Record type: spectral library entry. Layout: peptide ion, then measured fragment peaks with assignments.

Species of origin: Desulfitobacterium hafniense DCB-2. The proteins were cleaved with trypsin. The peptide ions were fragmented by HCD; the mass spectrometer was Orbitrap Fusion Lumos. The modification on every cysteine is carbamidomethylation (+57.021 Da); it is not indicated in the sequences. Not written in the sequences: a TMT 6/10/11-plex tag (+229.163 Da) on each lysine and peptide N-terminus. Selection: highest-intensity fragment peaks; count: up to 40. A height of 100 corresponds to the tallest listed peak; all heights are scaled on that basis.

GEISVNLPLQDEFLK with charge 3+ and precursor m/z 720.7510
120.0812 10 Imm-F
136.0762 5
178.2506 8
183.1498 24 internal LP-CO
211.1448 14 internal LP
227.0671 4
230.1710 24 whole tag
244.0937 5 internal QD
339.2041 9 internal PLQ
356.1679 5
373.1369 4 internal QDE
376.2774 50 y(1)+
388.2412 4 a(2)+
416.2362 18 b(2)+
454.2313 10 internal PLQD
477.7301 4
478.2313 8
489.3620 38 y(2)+
501.3256 4 a(3)+
529.3209 17 b(3)+
595.3469 5
598.3422 18 b(4)-H2O+
616.3528 43 b(4)+
636.4307 24 y(3)+
687.4265 8 a(5)+
688.3744 7
697.4108 8 b(5)-H2O+
715.4214 31 b(5)+
747.4633 4 y(4)-H2O+
759.4117 10
765.4735 17 y(4)+
801.4700 13 a(6)+
829.4645 100 b(6)+
880.5010 22 y(5)+
914.5543 9 a(7)+
942.5488 35 b(7)+
991.5369 9 y(6)-NH3+
1008.5593 10 y(6)+
1121.6438 7 y(7)+
1218.6959 12 y(8)+
Chance of being right: 0.99